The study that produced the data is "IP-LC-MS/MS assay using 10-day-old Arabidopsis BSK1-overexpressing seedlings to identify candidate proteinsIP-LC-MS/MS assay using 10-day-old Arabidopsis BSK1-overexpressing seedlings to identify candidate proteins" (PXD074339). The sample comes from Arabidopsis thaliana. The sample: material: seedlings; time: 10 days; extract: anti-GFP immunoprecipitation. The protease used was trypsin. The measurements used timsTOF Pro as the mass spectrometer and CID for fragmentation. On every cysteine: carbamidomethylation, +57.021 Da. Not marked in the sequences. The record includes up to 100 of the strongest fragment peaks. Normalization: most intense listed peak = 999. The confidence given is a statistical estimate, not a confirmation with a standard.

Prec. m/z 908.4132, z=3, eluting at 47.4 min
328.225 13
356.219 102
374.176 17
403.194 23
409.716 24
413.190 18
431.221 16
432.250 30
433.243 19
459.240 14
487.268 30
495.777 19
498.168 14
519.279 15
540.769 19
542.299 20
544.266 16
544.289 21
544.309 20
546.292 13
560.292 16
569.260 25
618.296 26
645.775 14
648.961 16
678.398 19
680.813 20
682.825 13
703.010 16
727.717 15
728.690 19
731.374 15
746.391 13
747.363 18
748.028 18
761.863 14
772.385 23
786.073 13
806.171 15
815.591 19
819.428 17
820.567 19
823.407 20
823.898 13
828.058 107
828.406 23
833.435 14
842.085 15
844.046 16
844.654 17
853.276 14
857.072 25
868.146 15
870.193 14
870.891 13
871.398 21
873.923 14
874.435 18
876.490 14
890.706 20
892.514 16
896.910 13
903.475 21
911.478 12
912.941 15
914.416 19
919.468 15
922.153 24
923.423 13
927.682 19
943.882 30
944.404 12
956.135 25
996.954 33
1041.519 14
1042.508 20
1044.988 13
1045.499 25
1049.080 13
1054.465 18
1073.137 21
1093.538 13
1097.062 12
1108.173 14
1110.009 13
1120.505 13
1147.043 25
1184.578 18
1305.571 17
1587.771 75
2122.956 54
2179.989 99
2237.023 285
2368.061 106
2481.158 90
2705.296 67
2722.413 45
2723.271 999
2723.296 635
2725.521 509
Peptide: IEIMGGPSDSRSEVEGCTSIADWAR - probable
Precursor mass error: -5.5 ppm
Matched intensity: 44%
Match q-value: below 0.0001
Observed mass: 2722.218 Da
Annotation: 328.225 a3 | 356.219 b3 | 409.716 y7(2+) | 487.268 b4 | 544.289 b5 | 618.296 y5 | 682.825 y12(2+) | 731.374 y6 | 919.468 y8 | 944.404 b18-H2O(2+) | 996.954 b19(2+) | 1044.988 b20-NH3(2+) | 1110.009 y21-H2O(2+) | 1305.571 y24(2+) | 1587.771 b15 | 2122.956 y19 | 2179.989 y20 | 2237.023 y21 | 2368.061 y22 | 2481.158 y23 | 2723.271 precursor